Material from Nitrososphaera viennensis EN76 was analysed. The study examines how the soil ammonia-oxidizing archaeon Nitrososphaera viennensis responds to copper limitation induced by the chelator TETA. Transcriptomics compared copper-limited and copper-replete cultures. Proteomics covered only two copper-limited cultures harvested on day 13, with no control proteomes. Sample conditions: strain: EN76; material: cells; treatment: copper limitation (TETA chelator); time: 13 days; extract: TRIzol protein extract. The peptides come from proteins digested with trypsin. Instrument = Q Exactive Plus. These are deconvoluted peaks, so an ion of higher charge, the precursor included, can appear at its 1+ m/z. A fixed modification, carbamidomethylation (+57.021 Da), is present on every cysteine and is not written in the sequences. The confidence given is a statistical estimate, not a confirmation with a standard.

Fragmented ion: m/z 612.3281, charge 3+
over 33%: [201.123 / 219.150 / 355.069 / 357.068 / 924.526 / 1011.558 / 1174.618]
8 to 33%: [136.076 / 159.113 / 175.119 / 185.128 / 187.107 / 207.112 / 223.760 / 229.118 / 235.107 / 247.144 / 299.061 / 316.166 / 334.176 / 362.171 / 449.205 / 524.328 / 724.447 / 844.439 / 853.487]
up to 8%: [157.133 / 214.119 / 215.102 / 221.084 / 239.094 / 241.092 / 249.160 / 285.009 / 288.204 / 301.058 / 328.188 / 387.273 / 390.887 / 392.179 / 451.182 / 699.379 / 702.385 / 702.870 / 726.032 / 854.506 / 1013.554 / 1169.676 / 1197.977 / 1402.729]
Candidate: VSFVDIYSAELSHVIR, 99%
Error: -0.0 ppm
Bond coverage: 12 of 15
Protein match: UDP-N-acetyl-D-mannosamine dehydrogenase (NVIE_007590, A0A060HHE4)
Measured neutral mass: 1833.962 Da
Fragment ions:
y9	1011.558
y10	1174.618
y8	924.526
FV-CO internal	219.150
LS internal	201.123
a2	159.113
immonium Y	136.076
b3-H2O	316.166
y6	724.447
FVD internal	362.171
y7	853.487
SF internal	235.107
SF-CO internal	207.112
b2	187.107
SFVD internal	449.205
y1	175.119
DI internal	229.118
y4	524.328
b3	334.176
FV internal	247.144
VD internal	215.102
y3	387.273
y2	288.204
y12	1402.729
VDI internal	328.188
YSAE internal	451.182
DIY internal	392.179